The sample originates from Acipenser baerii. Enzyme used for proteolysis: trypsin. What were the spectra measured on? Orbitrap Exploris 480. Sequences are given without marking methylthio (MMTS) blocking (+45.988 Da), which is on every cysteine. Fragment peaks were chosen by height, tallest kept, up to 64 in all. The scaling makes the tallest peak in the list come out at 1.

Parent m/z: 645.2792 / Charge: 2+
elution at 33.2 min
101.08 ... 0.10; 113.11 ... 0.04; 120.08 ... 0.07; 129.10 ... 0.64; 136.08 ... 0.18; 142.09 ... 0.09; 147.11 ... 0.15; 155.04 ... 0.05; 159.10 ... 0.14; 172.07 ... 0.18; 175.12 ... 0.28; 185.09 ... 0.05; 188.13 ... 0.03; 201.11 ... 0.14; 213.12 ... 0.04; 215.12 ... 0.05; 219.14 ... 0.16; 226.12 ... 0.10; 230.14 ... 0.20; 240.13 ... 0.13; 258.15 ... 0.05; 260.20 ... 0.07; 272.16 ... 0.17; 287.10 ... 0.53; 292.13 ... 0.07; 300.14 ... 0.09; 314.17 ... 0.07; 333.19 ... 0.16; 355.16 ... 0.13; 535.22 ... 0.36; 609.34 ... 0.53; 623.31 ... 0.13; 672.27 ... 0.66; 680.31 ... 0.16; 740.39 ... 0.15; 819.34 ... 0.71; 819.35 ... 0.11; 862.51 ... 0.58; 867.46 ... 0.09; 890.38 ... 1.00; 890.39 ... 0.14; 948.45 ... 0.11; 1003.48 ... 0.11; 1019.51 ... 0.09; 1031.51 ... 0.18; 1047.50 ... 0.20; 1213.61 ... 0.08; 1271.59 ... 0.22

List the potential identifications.
1. GNDIAFHCNPR, 99%

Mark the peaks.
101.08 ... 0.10 ?; 113.11 ... 0.04 ?; 120.08 ... 0.07 F immonium; 129.10 ... 0.64 ?; 136.08 ... 0.18 ?; 142.09 ... 0.09 ?; 147.11 ... 0.15 ?; 155.04 ... 0.05 b2-NH3; 159.10 ... 0.14 ?; 172.07 ... 0.18 b2; 175.12 ... 0.28 y1; 185.09 ... 0.05 ?; 188.13 ... 0.03 ?; 201.11 ... 0.14 ?; 213.12 ... 0.04 ?; 215.12 ... 0.05 ?; 219.14 ... 0.16 ?; 226.12 ... 0.10 ?; 230.14 ... 0.20 ?; 240.13 ... 0.13 ?; 258.15 ... 0.05 ?; 260.20 ... 0.07 ?; 272.16 ... 0.17 ?; 287.10 ... 0.53 b3; 292.13 ... 0.07 ?; 300.14 ... 0.09 ?; 314.17 ... 0.07 ?; 333.19 ... 0.16 ?; 355.16 ... 0.13 ?; 535.22 ... 0.36 y4; 609.34 ... 0.53 ?; 623.31 ... 0.13 ?; 672.27 ... 0.66 y5; 680.31 ... 0.16 ?; 740.39 ... 0.15 ?; 819.34 ... 0.71 y6; 819.35 ... 0.11 ?; 862.51 ... 0.58 ?; 867.46 ... 0.09 ?; 890.38 ... 1.00 y7; 890.39 ... 0.14 ?; 948.45 ... 0.11 ?; 1003.48 ... 0.11 y8; 1019.51 ... 0.09 ?; 1031.51 ... 0.18 ?; 1047.50 ... 0.20 ?; 1213.61 ... 0.08 ?; 1271.59 ... 0.22 ?

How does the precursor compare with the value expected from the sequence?
Theoretical m/z 645.2793; mass error -0.2 ppm.